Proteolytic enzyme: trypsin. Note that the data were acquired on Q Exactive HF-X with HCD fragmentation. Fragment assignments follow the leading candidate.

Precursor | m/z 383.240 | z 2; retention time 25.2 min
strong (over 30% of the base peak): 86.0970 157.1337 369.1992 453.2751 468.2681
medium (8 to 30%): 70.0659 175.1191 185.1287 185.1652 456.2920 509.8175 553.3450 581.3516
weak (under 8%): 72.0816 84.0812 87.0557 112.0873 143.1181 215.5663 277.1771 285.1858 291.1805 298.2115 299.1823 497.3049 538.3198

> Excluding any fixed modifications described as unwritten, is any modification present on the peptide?
No, nothing to report.

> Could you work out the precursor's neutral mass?
The m/z less the proton mass (1.00728), all multiplied by 2, is 764.465 Da.

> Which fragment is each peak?
175.12: y1 +R, 369.20: y3 +GH, 468.27: y4 +V, 581.35: y5 +I, 291.18: y5^2+, 185.13: b2 +AL, 298.21: b3 +I, 157.13: a2, 72.08: immonium V, 86.10: immonium L/I, 112.09: immonium R-NH3

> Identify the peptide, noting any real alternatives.
ALIVGHR, 0.90

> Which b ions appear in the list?
b2 and b3.